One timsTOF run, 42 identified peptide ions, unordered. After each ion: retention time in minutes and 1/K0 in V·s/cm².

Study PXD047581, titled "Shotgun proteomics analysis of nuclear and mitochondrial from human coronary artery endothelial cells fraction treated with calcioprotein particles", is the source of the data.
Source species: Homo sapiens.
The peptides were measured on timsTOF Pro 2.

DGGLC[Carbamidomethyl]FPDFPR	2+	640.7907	41.1	0.908
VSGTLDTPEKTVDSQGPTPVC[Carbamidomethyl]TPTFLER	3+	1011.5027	35.2	1.006
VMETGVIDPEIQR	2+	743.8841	27.5	0.991
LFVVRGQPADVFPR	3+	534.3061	32.0	0.788
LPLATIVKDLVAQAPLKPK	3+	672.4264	49.4	0.975
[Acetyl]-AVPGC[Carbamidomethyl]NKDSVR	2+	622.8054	11.0	0.952
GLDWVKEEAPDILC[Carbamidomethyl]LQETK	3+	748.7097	43.9	0.881
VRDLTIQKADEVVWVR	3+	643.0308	28.4	0.867
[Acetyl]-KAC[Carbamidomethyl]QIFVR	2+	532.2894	18.7	0.855
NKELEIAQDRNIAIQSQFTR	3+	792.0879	26.3	0.921
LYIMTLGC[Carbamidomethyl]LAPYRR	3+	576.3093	40.8	0.857
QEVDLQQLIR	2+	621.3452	14.5	0.922
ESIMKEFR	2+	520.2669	15.5	0.859
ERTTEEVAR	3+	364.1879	7.0	0.698
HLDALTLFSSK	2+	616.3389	32.8	0.930
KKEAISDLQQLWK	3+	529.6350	26.3	0.775
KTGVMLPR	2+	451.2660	10.6	0.786
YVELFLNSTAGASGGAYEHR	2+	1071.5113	31.5	1.264
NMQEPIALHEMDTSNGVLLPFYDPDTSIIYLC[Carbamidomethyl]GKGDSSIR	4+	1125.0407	50.7	1.121
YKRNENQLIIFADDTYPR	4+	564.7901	30.0	0.784
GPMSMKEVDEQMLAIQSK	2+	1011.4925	32.6	1.178
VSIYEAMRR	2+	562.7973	17.0	0.883
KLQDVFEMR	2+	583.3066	24.1	0.897
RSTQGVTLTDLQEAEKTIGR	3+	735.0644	29.7	0.976
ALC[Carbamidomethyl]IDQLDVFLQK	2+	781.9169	47.9	1.048
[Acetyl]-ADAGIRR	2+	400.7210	8.8	0.741
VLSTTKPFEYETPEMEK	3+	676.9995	26.1	0.910
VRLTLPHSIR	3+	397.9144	18.4	0.774
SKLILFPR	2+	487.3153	23.8	0.855
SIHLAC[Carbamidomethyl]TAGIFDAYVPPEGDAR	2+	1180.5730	40.1	1.257
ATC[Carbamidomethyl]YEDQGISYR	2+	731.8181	15.3	0.977
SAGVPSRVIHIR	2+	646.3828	13.3	0.973
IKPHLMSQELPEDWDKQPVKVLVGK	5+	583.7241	33.1	0.880
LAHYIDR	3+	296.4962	8.8	0.689
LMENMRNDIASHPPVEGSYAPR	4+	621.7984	24.7	0.913
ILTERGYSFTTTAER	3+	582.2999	20.7	0.806
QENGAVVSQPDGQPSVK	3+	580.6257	18.1	0.811
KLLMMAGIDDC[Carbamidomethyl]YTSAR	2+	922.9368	31.1	1.116
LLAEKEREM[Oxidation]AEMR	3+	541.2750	10.0	0.812
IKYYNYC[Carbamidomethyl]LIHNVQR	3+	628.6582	21.0	0.895
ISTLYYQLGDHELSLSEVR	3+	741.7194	39.8	0.910
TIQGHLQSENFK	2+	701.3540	12.5	0.985